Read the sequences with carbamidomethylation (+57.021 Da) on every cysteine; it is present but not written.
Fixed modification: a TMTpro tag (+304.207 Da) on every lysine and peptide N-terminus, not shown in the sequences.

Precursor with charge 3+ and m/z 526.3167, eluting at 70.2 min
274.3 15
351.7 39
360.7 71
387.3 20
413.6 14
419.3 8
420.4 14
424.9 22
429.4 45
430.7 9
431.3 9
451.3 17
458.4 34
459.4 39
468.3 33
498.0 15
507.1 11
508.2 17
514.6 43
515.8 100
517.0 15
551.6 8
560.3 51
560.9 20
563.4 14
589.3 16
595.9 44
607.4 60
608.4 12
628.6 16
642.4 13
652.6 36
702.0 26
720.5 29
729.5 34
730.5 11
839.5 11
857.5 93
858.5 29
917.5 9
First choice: SNTIQSLAAIVR
Est. probability: 0.99
Theoretical neutral mass: 1575.9269 Da
Backbone bonds with an ion: 8 of 11
Species: Homo sapiens
Precursor neutral mass: 1575.928 Da
Residues the ladder does not order: S1-T3, L7-A8
Peak annotations:
  274.3 y2
  387.3 y3
  420.4 y8-H2O++
  424.9 b5++
  429.4 y8++
  458.4 y4
  459.4 b6-H2O++
  468.3 b6++
  515.8 b7-H2O++
  560.3 b8++
  589.3 b3-H2O
  595.9 b9++
  607.4 b3
  608.4 b3 13C
  642.4 y6
  652.6 b10++
  702.0 b11++
  720.5 b4
  729.5 y7
  730.5 y7 13C
  839.5 y8-H2O
  857.5 y8
  858.5 y8 13C
  917.5 b6-H2O

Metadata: The biological material was derived from Homo sapiens. The sample: material: retina (macular punch inferior to fovea); mixed in multiplex: post-mortem interval 12 h and 18 h, 7 donors; fraction: high pH fraction 30% acetonitrile. Proteolysis was carried out with trypsin. The measurements used Orbitrap Eclipse as the mass spectrometer and CID for fragmentation. Fragments were measured at unit resolution, so match them within 0.5 m/z.